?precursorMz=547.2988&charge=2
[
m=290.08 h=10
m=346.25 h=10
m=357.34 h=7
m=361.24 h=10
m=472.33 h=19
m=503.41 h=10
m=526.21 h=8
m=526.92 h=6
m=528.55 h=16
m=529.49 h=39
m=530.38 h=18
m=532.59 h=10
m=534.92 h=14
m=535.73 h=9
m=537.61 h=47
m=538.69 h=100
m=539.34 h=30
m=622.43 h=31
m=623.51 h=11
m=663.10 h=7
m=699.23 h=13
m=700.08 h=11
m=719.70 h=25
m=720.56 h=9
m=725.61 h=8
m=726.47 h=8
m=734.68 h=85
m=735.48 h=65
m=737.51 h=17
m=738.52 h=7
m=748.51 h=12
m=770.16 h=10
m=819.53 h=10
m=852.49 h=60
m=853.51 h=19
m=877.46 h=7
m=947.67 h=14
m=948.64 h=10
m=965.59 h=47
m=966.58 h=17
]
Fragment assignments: 346.25: y3, 357.34: b3, 472.33: b4, 538.69: parent-18^2, 622.43: y5, 623.51: y5 iso1, 737.51: y6, 738.52: y6 iso1, 748.51: b6, 819.53: b7, 852.49: y7, 853.51: y7 iso1, 965.59: y8, 966.58: y8 iso1
Proposed sequence: KIDDYIAQK, 99%
PTMs: none; Molecular formula: C49H80N12O16; Theoretical neutral mass: 1092.5815 Da; Precursor error: +1.4 ppm; Intensity explained: 42%; Backbone bonds with an ion: 6 of 8; Protein: TldD protein (SAMN02745229_01034, A0A1M5WJA1); Position in protein: 126-134; Neutral mass: 1092.583 Da; Order not fixed by the main ion series: Y5-I6, Q8-K9

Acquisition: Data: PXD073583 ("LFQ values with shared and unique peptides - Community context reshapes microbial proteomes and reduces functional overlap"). Sample details: medium: YCFA medium. Digestion protease: trypsin. Peptide fragmentation: CID. Expect fragment mass errors of up to 0.5 m/z.